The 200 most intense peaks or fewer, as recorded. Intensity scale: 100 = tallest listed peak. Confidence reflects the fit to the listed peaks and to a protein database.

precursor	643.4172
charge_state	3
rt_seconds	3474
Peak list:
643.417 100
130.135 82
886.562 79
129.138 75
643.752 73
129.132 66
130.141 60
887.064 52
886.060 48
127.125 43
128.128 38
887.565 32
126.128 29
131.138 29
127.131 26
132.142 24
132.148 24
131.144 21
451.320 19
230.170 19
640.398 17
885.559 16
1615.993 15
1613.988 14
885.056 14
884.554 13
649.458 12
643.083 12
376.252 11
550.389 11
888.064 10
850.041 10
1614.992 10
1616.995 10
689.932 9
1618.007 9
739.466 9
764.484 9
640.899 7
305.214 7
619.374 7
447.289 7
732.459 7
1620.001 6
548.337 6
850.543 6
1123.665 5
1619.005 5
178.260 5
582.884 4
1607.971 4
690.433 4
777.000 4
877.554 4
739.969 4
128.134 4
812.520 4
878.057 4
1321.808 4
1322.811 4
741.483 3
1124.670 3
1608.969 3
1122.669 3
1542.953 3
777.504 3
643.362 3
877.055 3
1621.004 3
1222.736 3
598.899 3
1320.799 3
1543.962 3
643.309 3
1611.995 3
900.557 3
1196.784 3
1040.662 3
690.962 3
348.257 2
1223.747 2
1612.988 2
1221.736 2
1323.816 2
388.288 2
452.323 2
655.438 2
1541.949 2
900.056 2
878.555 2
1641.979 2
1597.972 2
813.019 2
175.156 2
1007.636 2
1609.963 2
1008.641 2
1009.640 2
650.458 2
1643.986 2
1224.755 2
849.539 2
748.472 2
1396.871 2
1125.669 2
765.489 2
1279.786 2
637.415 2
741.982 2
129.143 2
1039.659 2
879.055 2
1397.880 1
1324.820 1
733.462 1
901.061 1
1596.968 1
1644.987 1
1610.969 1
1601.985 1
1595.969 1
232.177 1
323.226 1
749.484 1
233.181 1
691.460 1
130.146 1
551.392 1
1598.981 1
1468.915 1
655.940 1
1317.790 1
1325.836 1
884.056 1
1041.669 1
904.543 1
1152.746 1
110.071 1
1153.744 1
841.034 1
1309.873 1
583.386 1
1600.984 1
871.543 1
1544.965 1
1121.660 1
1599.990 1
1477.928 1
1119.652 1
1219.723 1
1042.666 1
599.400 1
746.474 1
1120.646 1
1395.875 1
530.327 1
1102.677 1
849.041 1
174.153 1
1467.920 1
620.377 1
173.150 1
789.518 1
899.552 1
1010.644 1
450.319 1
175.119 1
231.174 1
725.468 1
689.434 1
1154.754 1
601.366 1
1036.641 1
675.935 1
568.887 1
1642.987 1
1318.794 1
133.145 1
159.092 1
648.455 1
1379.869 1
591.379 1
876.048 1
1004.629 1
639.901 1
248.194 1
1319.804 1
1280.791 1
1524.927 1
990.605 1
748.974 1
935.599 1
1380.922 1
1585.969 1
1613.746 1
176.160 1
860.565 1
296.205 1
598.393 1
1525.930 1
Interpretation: (+304.21)-AATALK(+304.21)DVVK(+304.21) 99%
Theoretical neutral mass: 1927.2288 Da | Precursor mass error: +0.5 ppm | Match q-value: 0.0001 | Protein: Protein disulfide-isomerase A6 (Pdia6, Q922R8) | Residues: 68-77 | Observed mass: 1927.230 Da
Fragment annotation:
  126.128 reporter
  127.125 reporter
  127.131 reporter
  128.128 reporter
  128.134 reporter
  129.132 reporter
  129.138 reporter
  129.143 reporter
  130.135 reporter
  130.141 reporter
  130.146 reporter
  131.138 reporter
  131.144 reporter
  132.142 reporter
  132.148 reporter
  133.145 reporter
  305.214 cleaved tag
  348.257 a_1
  376.252 b_1
  447.289 b_2
  451.320 y_1
  452.323 y_1 isotope
  530.327 b_3-H2O
  548.337 b_3
  550.389 y_2
  551.392 y_2 isotope
  582.884 b_6++
  583.386 b_6++ isotope
  591.379 a_4
  598.899 y_5++
  599.400 y_5++ isotope
  601.366 b_4-H2O
  619.374 b_4
  620.377 b_4 isotope
  637.415 parent-H2O+++
  640.398 b_7++
  640.899 b_7++ isotope
  643.417 parent+++
  643.752 parent+++ isotope
  649.458 y_3
  650.458 y_3 isotope
  655.438 y_6++
  655.940 y_6++ isotope
  689.932 b_8++
  690.433 b_8++ isotope
  690.962 y_7++
  691.460 y_7++ isotope
  732.459 b_5
  733.462 b_5 isotope
  739.466 b_9++
  739.969 b_9++ isotope
  741.483 y_8++
  741.982 y_8++ isotope
  746.474 y_4-H2O
  764.484 y_4
  765.489 y_4 isotope
  777.000 y_9++
  777.504 y_9++ isotope
  1196.784 y_5
  1279.786 b_7
  1280.791 b_7 isotope
  1309.873 y_6
  1477.928 b_9

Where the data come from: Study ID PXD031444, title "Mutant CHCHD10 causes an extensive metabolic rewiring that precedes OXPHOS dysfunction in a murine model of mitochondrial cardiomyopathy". The sample was obtained from Mus musculus. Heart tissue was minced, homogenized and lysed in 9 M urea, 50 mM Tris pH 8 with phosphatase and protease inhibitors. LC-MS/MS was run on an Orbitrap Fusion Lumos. Experimental condition: material: heart. Digestion of the proteins employed trypsin. The measurements used Orbitrap Fusion Lumos as the mass spectrometer and HCD for fragmentation.